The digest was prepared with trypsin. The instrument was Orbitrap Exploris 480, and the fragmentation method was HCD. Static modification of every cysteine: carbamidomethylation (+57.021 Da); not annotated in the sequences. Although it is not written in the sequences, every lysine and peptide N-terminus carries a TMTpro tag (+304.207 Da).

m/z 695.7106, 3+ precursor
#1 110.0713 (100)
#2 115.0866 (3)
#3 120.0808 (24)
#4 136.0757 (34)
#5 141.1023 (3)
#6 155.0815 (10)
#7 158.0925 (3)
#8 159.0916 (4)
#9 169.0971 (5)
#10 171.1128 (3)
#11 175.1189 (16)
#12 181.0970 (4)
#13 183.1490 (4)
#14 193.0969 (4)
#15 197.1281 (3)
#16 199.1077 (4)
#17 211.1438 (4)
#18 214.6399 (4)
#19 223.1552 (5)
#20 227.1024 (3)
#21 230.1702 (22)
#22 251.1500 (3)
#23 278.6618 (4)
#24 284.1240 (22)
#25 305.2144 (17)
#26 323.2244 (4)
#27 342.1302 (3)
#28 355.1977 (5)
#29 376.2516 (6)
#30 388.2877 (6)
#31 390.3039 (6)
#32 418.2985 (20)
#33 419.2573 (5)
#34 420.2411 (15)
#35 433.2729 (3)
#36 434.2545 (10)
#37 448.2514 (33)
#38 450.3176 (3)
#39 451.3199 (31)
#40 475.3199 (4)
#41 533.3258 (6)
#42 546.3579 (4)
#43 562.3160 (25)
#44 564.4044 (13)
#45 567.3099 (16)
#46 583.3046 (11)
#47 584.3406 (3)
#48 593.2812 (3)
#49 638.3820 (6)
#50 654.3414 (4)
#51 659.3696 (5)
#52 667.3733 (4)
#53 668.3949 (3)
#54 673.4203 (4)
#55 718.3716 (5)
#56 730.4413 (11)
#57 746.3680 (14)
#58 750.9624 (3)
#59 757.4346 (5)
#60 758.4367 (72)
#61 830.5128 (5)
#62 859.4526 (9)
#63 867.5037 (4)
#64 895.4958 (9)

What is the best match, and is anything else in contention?
DYYLTGDQNFLK
P(correct): 0.99

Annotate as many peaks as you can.
imm. F 120.0808, imm. Y 136.0757, tag ion 305.2144, b_1 420.2411, y_1 451.3199, y_2 564.4044, b_2 583.3046, a_3 718.3716, b_3 746.3680, b_4 859.4526

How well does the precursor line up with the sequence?
m/z calculated: 695.7098. Resulting error: +1.2 ppm.

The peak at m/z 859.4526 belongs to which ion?
m/z: 859.4526 | Ion: b_4 | Description: the first 4 residues (DYYL), charge 1+

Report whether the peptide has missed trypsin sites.
Missed cleavages: none.

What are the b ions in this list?
b1, b2, b3 and b4.